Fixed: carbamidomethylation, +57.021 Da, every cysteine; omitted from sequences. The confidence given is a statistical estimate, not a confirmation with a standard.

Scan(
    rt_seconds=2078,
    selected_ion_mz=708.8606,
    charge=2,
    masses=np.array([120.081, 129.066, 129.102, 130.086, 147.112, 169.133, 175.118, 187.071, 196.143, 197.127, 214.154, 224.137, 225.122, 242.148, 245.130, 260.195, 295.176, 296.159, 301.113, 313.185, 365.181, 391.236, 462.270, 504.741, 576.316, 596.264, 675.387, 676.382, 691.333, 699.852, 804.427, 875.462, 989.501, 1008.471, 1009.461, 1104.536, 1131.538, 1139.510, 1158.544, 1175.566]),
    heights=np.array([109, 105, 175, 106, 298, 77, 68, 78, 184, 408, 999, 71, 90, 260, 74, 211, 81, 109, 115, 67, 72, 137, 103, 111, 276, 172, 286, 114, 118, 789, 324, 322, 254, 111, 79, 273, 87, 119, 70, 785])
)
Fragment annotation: 129.102 is y1-H2O+, 130.086 is y1-NH3+, 147.112 is y1+, 187.071 is AD internal, 214.154 is a2+, 224.137 is b2-H2O+, 225.122 is b2-NH3+, 242.148 is b2+, 245.130 is MI internal, 260.195 is y2+, 295.176 is b3-H2O+, 296.159 is b3-NH3+, 301.113 is ADN internal, 313.185 is b3+, 391.236 is y3+, 462.270 is y4+, 576.316 is y5+, 596.264 is b6-NH3+, 675.387 is y6+, 699.852 is parent-H2O++, 804.427 is y7+, 875.462 is y8+, 989.501 is y9+, 1008.471 is b10-H2O+, 1009.461 is b10-NH3+, 1104.536 is y10+, 1139.510 is b11-H2O+, 1158.544 is y11-NH3+, 1175.566 is y11+
Interpretation: QIADNAEVNAMIK
Match confidence: 99%
Modified residues: none; Chemical formula: C59H101N17O21S; Theoretical neutral mass: 1415.7079 Da; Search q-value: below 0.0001; Source protein: DNA topoisomerase 2 top-2 (top-2, Q23670); Species: Caenorhabditis elegans

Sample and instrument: The sample was sourced from Caenorhabditis elegans. Sample conditions: material: embryos; treatment: heat stress (26 °C); extract: GFP-Trap immunoprecipitation. The enzyme used for digestion was trypsin. MS/MS on Orbitrap Exploris 480, fragmentation by HCD.